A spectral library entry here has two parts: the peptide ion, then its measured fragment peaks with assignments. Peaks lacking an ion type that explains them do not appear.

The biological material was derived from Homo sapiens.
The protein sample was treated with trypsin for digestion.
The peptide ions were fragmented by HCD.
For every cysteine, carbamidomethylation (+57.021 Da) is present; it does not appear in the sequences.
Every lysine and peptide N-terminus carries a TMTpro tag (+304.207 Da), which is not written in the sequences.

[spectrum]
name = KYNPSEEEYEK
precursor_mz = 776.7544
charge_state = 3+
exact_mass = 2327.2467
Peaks
	136.075|17 (Y immonium)
	305.215|55 (cleaved tag)
	369.262|20 (b1^2)
	451.322|100 (y1)
	507.816|79 (b3^2)
	580.360|63 (y2)
	599.857|23 (b5^2)
	600.358|27 (b5^2 13C)
	664.372|17 (b6^2)
	737.516|31 (b1)
	743.424|56 (y3)
	793.418|18 (b8^2)
	872.470|26 (y4)
	1001.508|32 (y5)
	1014.623|39 (b3)
	1130.555|15 (y6)
	1131.557|20 (y6 13C)
	1314.637|35 (y8)
	1428.689|17 (y9)
Chance of being right: 99%